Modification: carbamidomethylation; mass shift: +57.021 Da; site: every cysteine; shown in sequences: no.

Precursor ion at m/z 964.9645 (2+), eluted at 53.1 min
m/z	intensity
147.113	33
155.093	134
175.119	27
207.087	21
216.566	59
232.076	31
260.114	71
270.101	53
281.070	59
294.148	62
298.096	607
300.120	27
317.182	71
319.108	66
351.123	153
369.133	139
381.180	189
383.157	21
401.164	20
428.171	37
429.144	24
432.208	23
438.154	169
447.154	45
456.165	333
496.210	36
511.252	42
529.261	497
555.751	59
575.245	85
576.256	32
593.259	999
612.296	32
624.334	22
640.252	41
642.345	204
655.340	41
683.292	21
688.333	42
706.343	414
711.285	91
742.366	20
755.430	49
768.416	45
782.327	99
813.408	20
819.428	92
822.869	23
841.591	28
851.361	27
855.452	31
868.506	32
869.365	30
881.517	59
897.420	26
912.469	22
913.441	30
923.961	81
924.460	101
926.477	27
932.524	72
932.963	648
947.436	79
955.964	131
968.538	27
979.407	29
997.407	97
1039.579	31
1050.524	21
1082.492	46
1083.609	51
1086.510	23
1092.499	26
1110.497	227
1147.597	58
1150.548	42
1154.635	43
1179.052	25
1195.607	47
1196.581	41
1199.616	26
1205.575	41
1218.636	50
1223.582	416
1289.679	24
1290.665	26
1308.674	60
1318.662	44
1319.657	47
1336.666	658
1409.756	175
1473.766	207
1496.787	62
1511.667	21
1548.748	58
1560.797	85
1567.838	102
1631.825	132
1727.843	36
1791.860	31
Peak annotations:
- 147.113: y1
- 294.148: y2
- 381.180: y3
- 496.210: y4
- 593.259: y5
- 706.343: y6
- 819.428: y7
- 932.524: y8
- 1147.597: y10
- 1218.636: y11
- 1289.679: y12
- 1473.766: y14
- 1560.797: y15
- 1631.825: y16
- 1791.860: y17
- 298.096: b2
- 369.133: b3
- 456.165: b4
- 640.252: b6
- 711.285: b7
- 782.327: b8
- 869.365: b9
- 997.407: b10
- 1110.497: b11
- 555.751: b11(2+)
- 1223.582: b12
- 612.296: b12(2+)
- 1336.666: b13
- 1548.748: b15
- 317.182: y3-64
- 432.208: y4-64
- 529.261: y5-64
- 575.245: y5-18
- 642.345: y6-64
- 688.333: y6-18
- 755.430: y7-64
- 1083.609: y10-64
- 1154.635: y11-64
- 1409.756: y14-64
- 1496.787: y15-64
- 1567.838: y16-64
- 351.123: b3-18
- 438.154: b4-18
- 979.407: b10-18
- 1092.499: b11-18
- 1205.575: b12-18
- 1318.662: b13-18
- 1319.657: b13-17
- 270.101: a2
- 428.171: a4
- 683.292: a7
- 1308.674: a13
- 932.963: p-64(2+)
- 955.964: p-18(2+)
- 232.076: internal-CA
- 300.120: internal-PDS
- 319.108: internal-CAS
- 447.154: internal-PDSM[+15.9949]
Sequence: HCASPSAASQLILPDSM[+15.9949]K, probability 0.99
Mass error: +0.7 ppm; Share of listed intensity explained: 84%; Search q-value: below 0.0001; Precursor neutral mass: 1927.914 Da

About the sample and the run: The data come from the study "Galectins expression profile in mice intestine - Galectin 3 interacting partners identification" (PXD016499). This sample is of Mus musculus origin. Conditions of this sample: strain: C57BL/6; material: jejunum enterocytes. Enzyme used for proteolysis: trypsin. Ions fragmented via HCD.